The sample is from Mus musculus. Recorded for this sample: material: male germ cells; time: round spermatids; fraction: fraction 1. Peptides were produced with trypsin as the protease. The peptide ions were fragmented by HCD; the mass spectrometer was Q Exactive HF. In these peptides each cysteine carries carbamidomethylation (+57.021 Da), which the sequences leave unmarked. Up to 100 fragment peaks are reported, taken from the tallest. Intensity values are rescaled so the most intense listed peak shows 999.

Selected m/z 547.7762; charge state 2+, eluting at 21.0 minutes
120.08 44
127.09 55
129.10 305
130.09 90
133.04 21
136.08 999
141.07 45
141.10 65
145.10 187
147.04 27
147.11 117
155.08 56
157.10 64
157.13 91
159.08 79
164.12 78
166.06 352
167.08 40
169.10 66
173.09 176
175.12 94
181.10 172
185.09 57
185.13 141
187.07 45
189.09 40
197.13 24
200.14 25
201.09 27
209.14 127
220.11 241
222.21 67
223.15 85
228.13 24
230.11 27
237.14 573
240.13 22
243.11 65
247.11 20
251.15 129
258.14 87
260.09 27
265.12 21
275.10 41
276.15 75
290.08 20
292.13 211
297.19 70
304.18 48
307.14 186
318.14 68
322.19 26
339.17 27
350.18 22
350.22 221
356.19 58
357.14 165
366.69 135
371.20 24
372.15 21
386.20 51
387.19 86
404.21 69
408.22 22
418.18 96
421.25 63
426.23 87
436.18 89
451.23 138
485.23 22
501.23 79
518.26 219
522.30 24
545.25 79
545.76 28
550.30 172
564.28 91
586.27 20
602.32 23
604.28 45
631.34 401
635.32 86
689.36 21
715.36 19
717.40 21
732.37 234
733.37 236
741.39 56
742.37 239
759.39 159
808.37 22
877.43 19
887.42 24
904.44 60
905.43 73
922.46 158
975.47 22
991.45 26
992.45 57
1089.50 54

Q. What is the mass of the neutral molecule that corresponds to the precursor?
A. Neutral mass: 1093.538 Da; formula: (m/z − 1.00728) × 2.

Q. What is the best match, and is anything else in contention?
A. ATYQLNQEK 99%

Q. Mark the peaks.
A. {"y(1)-18": 129.10, "y(1)-17": 130.09, "immonium Y": 136.08, "a(2)": 145.10, "y(1)": 147.11, "b(2)-18": 155.08, "b(2)": 173.09, "y(2)-18": 258.14, "y(2)": 276.15, "b(3)-18": 318.14, "int(QLN)": 356.19, "y(6)-18^2+": 371.20, "int(NQE)": 372.15, "y(3)-18": 386.20, "y(3)-17": 387.19, "y(3)": 404.21, "int(LNQE)": 485.23, "y(4)-17": 501.23, "y(4)": 518.26, "y(5)": 631.34, "y(6)-18": 741.39, "y(6)-17": 742.37, "y(6)": 759.39, "y(7)-17": 905.43, "y(7)": 922.46}
Probably co-isolated: VHLAEPSGDPAKECK (3+), giving b(2) 237.14, y(2) 307.14, b(3) 350.22, b(4) 421.25, y(3) 436.18, b(5) 550.30, y(4) 564.28, y(5) 635.32, y(6) 732.37, y(9) 991.45